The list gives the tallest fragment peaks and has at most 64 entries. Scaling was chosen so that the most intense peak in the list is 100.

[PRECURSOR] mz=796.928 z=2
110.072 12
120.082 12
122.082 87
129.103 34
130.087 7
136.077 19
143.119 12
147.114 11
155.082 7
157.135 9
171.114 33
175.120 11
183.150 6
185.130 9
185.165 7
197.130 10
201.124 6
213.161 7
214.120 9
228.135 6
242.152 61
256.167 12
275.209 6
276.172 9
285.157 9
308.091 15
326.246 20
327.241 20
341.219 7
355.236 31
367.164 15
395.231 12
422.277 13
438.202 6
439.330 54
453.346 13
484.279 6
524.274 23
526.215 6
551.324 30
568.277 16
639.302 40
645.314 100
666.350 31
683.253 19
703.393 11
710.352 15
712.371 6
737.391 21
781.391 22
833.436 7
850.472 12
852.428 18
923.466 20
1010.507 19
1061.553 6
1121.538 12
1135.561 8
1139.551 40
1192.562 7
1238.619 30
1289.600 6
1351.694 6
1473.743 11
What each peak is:
y1 +K 147.114
y2 +K 275.209
y3 +F 422.277
y4 +E 551.324
y5 +N[Deamidated] 666.350
y6 +A 737.391
y7 +I 850.472
y8 +C[Carbamidomethyl] 1010.507
y9 +E 1139.551
y10 +V 1238.619
y11 +L 1351.694
b2 +VA 171.114
b3 +A 242.152
b4 +L 355.236
y1-H2O 129.103
y1-NH3 130.087
y7-NH3 833.436
y9-H2O 1121.538
a2 143.119
a4 327.241
int. AAL 256.167
F immonium 120.082
Proposed sequence: VAALVEC[Carbamidomethyl]IAN[Deamidated]EFKK
Reliability: 99%
Other candidates: none found
Modifications: carbamidomethylation on C7 and deamidation on N10 | Chemical formula: C71H117N17O22S | Explained intensity: 39% | Neutral mass: 1591.841 Da

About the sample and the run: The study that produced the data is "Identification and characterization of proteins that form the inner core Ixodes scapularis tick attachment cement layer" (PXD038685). Species in the dataset: Ixodes scapularis and Oryctolagus cuniculus. Recorded for this sample: extract: urea protein extract, trypsin digest. enzyme=trypsin. Instrument | Q Exactive HF.